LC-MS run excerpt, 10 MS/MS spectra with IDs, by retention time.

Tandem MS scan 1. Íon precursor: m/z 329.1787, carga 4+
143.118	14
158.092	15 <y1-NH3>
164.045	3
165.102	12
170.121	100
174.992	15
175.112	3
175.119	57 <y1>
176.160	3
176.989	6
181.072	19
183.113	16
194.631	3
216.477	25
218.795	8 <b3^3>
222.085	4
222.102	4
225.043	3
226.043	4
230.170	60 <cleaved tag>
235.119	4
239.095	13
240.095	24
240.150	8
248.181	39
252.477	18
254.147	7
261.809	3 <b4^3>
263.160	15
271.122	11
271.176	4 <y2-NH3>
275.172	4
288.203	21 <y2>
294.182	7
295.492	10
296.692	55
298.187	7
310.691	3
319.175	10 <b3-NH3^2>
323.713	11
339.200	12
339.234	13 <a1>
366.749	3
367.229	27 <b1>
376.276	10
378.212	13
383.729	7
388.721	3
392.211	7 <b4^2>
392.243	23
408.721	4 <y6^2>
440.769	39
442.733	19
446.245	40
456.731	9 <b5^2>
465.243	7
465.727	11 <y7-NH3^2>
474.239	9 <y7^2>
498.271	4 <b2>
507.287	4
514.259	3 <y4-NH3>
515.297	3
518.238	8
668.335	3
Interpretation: [TMT6plex]-HMREENLR, probability 99%
Source protein: Coiled-coil domain-containing protein 6 (CCDC6, Q16204); Observed mass: 1312.686 Da; Order not fixed by the main ion series: none

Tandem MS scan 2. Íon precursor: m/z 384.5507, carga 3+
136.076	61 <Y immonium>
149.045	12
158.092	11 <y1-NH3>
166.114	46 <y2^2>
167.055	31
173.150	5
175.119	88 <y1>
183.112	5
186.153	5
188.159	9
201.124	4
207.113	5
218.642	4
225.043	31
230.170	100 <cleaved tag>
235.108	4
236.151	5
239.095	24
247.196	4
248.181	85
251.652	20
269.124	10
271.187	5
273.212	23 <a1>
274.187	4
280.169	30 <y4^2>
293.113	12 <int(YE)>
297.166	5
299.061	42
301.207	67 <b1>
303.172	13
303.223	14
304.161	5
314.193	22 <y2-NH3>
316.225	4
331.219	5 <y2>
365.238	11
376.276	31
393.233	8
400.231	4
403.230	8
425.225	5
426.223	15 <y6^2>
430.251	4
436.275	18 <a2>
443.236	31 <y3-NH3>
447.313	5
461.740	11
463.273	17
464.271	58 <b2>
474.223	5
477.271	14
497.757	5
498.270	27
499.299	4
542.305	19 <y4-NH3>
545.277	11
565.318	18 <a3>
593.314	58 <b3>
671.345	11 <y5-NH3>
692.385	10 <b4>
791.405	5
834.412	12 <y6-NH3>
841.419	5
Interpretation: [TMT6plex]-AYEVERR, probability 99%
Source protein: Lysine-specific demethylase PHF2 (PHF2, O75151); Observed mass: 1150.630 Da; Order not fixed by the main ion series: none

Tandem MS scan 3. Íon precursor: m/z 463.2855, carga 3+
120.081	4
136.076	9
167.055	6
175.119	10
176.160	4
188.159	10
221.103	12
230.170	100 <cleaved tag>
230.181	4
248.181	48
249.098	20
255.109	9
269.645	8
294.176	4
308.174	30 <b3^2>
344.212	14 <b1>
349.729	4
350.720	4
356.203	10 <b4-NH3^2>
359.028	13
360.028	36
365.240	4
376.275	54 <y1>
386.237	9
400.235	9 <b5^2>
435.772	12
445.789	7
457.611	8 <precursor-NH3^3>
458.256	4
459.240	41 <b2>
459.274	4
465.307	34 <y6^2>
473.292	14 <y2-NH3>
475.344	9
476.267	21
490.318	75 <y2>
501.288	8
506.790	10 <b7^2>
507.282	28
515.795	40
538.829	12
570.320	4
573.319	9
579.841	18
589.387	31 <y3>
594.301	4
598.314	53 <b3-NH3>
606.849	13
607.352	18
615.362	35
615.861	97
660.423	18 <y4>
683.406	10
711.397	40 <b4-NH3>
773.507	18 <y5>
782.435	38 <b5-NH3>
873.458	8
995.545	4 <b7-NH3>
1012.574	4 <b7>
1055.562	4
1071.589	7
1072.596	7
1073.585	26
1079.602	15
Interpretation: [TMT6plex]-NDRLAVNK[TMT6plex], probability 99%
Source protein: Coatomer subunit gamma-1 (COPG1, Q9Y678); Observed mass: 1386.835 Da; Order not fixed by the main ion series: none

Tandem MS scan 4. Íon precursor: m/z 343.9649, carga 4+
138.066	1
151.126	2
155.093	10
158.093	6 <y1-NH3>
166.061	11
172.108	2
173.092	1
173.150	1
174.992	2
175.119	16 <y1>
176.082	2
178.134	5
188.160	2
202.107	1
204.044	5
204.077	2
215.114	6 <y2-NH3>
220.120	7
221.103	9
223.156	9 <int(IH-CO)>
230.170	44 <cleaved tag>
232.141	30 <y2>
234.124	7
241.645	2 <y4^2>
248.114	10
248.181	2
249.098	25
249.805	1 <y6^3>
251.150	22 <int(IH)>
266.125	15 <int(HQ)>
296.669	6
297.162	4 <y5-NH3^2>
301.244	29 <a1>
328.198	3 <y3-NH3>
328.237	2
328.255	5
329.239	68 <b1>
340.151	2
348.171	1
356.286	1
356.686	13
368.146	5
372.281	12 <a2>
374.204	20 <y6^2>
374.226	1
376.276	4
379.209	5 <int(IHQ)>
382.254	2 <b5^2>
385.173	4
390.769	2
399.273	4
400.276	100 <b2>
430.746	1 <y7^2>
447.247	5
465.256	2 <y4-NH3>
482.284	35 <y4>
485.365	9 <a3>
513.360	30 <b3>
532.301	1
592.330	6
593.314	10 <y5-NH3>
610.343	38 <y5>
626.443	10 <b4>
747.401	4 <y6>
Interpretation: [TMT6plex]-VAIIHQHLGR, probability 99%
Source protein: BRCA1-associated protein (BRAP, Q7Z569); Observed mass: 1371.830 Da; Order not fixed by the main ion series: H7-L8

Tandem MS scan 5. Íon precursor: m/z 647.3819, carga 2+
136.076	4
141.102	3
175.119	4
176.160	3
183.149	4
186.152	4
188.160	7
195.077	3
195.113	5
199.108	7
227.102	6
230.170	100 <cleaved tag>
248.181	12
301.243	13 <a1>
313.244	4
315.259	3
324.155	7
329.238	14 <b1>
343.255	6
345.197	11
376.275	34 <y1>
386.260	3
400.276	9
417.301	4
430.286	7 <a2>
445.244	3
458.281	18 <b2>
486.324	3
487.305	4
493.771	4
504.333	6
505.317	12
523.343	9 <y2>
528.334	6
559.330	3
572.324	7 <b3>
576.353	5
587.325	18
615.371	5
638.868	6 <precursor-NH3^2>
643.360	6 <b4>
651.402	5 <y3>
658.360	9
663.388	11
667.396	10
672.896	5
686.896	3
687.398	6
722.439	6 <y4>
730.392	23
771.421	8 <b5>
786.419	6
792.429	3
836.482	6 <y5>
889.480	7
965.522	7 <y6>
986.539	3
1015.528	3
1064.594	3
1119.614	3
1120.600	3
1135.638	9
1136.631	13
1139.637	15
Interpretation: [TMT6plex]-VENAQFK[TMT6plex], probability 99%
Source protein: Protein TASOR (TASOR, Q9UK61); Observed mass: 1292.749 Da; Order not fixed by the main ion series: none

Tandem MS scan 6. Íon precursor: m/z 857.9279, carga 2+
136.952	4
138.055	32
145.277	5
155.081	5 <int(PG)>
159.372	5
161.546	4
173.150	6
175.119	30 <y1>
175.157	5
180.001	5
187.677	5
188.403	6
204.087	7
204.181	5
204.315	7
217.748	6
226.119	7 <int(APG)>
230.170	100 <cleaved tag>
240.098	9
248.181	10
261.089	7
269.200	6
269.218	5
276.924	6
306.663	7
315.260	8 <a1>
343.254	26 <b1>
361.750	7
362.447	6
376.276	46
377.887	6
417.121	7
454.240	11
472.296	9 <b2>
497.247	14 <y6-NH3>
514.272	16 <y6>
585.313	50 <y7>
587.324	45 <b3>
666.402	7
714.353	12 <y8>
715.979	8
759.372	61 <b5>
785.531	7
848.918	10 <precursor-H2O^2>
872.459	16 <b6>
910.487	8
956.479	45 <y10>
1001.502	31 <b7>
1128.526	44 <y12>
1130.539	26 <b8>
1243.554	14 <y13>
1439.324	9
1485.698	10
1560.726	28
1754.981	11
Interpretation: [TMT6plex]-LEDGDIEEAPGAGGR, probability 99%
Source protein: FH1/FH2 domain-containing protein 1 (FHOD1, Q9Y613); Observed mass: 1713.841 Da; Order not fixed by the main ion series: G4-D5, P10-G14

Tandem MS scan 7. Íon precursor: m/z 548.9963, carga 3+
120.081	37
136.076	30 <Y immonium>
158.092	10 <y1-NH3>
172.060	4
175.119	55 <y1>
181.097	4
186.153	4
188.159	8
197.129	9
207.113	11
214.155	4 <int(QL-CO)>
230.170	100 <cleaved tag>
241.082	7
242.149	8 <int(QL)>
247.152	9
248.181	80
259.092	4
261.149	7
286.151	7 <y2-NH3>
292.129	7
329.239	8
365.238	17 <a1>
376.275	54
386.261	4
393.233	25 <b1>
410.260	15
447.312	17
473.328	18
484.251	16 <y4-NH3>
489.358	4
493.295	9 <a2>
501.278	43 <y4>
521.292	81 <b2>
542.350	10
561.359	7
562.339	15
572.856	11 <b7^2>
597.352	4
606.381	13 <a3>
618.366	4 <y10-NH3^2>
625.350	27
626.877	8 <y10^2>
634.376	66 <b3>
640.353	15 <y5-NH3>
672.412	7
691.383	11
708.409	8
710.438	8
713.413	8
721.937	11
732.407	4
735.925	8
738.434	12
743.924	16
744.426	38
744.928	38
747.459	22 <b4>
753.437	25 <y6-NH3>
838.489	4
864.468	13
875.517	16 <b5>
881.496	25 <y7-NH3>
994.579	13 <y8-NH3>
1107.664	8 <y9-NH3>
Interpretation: [TMT6plex]-YQLLQLRPTQR, probability 99%
Source protein: N-alpha-acetyltransferase 16, NatA auxiliary subunit (NAA16, Q6N069); Observed mass: 1643.967 Da; Order not fixed by the main ion series: L6-R7, P8-Q10

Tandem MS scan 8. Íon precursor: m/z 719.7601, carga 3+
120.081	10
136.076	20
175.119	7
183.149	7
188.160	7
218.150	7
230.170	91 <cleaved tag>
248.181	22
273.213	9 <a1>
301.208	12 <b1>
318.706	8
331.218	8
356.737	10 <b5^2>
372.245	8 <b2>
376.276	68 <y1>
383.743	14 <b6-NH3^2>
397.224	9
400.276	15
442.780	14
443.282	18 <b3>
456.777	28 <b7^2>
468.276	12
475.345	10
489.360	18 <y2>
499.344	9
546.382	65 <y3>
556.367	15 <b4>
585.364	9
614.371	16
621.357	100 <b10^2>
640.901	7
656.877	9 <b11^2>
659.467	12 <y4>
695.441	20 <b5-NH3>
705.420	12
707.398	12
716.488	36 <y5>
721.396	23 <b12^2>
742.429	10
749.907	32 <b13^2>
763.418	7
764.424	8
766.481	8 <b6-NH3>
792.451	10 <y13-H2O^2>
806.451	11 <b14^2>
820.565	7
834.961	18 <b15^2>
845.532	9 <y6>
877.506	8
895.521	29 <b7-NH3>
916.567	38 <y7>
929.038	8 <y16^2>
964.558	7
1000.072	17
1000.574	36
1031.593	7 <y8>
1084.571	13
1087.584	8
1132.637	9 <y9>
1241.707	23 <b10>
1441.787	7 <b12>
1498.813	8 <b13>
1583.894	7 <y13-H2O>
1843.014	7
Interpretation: [TMT6plex]-AAALRAEITDAEGLGLK[TMT6plex], probability 99%
Source protein: Dynactin subunit 1 (DCTN1, Q14203); Observed mass: 2156.258 Da; Order not fixed by the main ion series: A6-E7

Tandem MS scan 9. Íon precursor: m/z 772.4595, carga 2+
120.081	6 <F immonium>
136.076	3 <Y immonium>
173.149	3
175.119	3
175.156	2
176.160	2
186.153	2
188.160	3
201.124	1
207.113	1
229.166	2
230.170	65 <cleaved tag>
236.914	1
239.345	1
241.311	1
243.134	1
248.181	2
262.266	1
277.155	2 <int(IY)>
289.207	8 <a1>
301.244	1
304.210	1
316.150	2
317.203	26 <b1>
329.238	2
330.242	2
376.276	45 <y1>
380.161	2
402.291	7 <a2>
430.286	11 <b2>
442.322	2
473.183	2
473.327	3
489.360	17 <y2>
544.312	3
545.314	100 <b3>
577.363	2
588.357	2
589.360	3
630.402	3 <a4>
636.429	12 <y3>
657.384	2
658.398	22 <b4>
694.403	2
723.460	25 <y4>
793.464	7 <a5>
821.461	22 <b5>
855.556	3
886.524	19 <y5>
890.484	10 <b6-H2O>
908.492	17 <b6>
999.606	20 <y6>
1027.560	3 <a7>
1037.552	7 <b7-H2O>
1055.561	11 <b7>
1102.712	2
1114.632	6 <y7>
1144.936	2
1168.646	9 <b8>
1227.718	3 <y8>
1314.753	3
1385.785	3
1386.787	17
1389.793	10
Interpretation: [TMT6plex]-SLDIYSFIK[TMT6plex], probability 99%
Source protein: Translation initiation factor eIF2B subunit gamma (EIF2B3, Q9NR50); Observed mass: 1542.904 Da; Order not fixed by the main ion series: none

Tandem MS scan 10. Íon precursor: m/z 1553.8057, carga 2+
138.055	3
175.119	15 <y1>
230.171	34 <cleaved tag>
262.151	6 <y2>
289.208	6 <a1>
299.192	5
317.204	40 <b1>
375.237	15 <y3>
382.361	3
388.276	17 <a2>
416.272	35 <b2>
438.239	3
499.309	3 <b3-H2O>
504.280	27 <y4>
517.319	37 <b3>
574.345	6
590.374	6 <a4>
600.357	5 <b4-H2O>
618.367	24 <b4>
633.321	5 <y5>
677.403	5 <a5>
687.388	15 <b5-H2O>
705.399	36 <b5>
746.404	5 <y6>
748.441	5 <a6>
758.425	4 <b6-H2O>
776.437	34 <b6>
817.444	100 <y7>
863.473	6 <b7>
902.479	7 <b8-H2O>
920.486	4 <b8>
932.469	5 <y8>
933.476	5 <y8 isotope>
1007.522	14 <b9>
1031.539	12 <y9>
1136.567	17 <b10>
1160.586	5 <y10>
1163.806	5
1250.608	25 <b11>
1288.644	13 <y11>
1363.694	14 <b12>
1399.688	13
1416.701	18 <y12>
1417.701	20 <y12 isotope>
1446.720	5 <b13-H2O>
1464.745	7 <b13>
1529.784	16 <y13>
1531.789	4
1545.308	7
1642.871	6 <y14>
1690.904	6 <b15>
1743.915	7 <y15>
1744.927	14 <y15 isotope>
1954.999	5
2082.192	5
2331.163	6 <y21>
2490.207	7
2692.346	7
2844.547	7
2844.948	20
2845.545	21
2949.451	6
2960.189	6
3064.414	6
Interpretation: [TMT6plex]-SVTTSASGSENLTLIQQEVDALEELSR, probability 99%
Source protein: Golgi pH regulator A (GPR89A, B7ZAQ6); Observed mass: 3105.597 Da; Order not fixed by the main ion series: none

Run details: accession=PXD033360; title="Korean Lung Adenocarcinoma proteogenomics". The sample was prepared from Homo sapiens. Cleaved with trypsin. Instrument used: Q Exactive. Fragmentation used: HCD.